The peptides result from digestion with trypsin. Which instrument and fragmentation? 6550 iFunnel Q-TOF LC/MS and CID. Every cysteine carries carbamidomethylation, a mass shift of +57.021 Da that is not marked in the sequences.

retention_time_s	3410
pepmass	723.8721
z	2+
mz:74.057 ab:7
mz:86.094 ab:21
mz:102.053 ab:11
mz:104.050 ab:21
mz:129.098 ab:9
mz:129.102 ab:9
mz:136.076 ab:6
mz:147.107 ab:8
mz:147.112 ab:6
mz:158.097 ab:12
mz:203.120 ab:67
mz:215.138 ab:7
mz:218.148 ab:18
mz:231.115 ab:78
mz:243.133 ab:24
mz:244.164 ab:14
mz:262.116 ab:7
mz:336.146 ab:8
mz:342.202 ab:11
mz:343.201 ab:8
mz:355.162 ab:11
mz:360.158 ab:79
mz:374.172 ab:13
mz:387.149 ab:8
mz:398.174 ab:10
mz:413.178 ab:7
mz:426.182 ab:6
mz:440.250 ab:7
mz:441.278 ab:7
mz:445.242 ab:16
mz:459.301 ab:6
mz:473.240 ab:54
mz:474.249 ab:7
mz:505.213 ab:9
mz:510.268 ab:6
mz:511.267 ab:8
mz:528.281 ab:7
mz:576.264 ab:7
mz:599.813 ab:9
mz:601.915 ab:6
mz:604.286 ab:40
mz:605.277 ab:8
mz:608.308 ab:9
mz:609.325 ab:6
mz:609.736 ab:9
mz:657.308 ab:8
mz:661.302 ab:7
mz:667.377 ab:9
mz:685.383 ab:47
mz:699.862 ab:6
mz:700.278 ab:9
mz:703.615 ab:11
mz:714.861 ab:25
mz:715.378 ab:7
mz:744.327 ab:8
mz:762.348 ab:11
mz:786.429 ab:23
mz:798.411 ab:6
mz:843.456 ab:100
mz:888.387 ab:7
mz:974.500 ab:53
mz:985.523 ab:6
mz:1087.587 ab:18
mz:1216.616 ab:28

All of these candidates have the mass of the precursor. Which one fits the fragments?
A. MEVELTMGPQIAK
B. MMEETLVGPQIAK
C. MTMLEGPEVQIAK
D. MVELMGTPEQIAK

D, namely MVELMGTPEQIAK.

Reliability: 99%
Ions assigned:
m/z 843.456: y(8)
m/z 360.158: b(3)
m/z 231.115: b(2)
m/z 203.120: a(2)
m/z 473.240: b(4)
m/z 974.500: y(9)
m/z 685.383: y(6)
m/z 604.286: b(5)
m/z 1216.616: y(11)
m/z 714.861: precursor-H2O²⁺
m/z 243.133: EL internal
m/z 786.429: y(7)
m/z 104.050: imm. M
m/z 86.094: imm. L/I
m/z 1087.587: y(10)
m/z 218.148: y(2)
m/z 374.172: ELM internal
m/z 762.348: b(7)
m/z 342.202: VEL internal
m/z 355.162: PEQ internal
m/z 599.813: y(11)-H2O²⁺
m/z 667.377: y(6)-H2O
m/z 129.102: y(1)-H2O
m/z 343.201: y(6)²⁺
m/z 744.327: b(7)-H2O
m/z 661.302: b(6)
m/z 215.138: EL-CO internal
m/z 441.278: y(4)-H2O
m/z 459.301: y(4)
m/z 147.112: y(1)